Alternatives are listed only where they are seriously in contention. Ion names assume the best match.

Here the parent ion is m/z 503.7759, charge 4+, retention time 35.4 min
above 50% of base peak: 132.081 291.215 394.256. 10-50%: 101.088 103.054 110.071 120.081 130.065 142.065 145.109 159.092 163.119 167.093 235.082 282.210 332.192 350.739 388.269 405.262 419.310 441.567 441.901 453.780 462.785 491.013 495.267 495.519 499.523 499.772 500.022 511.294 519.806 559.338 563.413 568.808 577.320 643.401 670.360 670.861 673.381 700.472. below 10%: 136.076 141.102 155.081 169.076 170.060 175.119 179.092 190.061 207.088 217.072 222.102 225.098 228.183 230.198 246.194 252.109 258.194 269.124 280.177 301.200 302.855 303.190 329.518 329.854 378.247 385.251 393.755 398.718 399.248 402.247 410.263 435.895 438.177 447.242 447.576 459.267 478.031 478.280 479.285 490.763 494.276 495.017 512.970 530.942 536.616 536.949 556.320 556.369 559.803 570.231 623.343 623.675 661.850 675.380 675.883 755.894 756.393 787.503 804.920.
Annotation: imm H = 110.071, imm F = 120.081, whole tag = 145.109, int. PG = 155.081, imm W = 159.092, int. HS-H2O = 207.088, int. HS = 225.098, a1 = 230.198, int. NH = 252.109, b1 = 258.194, int. PGN = 269.124, y2++ = 282.210, y1 = 291.215, y3++ = 350.739, y4-H2O++ = 385.251, y4++ = 394.256, b2 = 405.262, int. HK(itraq4) = 410.263, y8+++ = 447.242, y8+++ isotope = 447.576, y5-H2O++ = 453.780, y5++ = 462.785, precursor-NH3++++ = 499.523, precursor-NH3++++ isotope = 499.772, precursor-NH3++++ 2nd isotope = 500.022, y6-NH3++ = 511.294, y6++ = 519.806, y11+++ = 536.616, y11+++ isotope = 536.949, b4 = 559.338, y2 = 563.413, y7-NH3++ = 568.808, int. PGNWD = 570.231, y7++ = 577.320, y8-NH3++ = 661.850, y8++ = 670.360, y8++ isotope = 670.861, b5 = 673.381, y3 = 700.472, y10++ = 755.894, y10++ isotope = 756.393, y4 = 787.503
Hits:
- (itraq4)-IFPGNWDNHSHK(itraq4)K(itraq4)	99%
Mods: an iTRAQ 4-plex tag on the N-terminus, an iTRAQ 4-plex tag on K12 and an iTRAQ 4-plex tag on K13; Backbone bonds with an ion: 12 of 12; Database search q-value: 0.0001; Protein's organism: Homo sapiens; Order not shown by the fragments: none

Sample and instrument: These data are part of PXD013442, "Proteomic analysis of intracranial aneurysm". The sample was obtained from Homo sapiens. The sample: material: brain vessel tissue; groups in itraq mix: control and three intracranial aneurysm subgroups (pooled). Cleaved with trypsin. Recorded with HCD fragmentation (instrument: LTQ Orbitrap).